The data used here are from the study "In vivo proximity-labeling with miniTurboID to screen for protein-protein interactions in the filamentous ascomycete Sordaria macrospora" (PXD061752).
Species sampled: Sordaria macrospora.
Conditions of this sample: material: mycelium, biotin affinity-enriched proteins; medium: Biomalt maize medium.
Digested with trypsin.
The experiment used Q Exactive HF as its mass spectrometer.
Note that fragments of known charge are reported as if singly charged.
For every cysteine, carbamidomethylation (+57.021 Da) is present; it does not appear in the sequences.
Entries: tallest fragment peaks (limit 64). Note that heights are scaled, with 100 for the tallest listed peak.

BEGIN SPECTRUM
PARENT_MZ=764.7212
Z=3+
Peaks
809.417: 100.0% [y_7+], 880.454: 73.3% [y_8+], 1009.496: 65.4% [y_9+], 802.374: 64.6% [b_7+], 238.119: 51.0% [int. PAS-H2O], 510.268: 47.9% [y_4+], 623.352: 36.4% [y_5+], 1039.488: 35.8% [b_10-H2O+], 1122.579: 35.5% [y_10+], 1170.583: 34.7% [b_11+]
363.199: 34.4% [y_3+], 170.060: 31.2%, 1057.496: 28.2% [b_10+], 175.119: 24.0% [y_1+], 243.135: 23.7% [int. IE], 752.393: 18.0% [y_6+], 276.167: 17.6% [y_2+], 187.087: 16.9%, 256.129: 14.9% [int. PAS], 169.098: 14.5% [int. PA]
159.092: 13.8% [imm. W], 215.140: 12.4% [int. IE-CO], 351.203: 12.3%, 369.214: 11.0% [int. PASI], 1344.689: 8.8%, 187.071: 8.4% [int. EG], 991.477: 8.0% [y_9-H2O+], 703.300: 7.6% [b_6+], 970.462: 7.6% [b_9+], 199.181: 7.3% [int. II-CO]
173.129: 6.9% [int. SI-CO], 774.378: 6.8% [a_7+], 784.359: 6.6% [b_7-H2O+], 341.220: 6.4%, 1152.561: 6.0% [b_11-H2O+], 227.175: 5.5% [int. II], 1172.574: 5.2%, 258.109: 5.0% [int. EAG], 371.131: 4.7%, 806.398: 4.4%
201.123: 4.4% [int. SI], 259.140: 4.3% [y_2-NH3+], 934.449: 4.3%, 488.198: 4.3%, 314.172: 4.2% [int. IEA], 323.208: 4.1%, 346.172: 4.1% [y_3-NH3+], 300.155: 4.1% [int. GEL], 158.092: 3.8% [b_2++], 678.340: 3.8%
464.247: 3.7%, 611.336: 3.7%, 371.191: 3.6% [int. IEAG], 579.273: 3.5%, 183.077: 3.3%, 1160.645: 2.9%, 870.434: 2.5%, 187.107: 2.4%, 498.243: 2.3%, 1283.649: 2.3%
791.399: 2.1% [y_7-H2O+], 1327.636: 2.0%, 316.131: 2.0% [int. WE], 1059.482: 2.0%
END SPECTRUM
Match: KWEGSDVPASIIEAGELFSTR, probability 0.99
PTMs: none
Calculated monoisotopic mass: 2291.1434 Da
Error: -0.7 ppm
Explained intensity: 86%
Bonds covered: 15 of 20
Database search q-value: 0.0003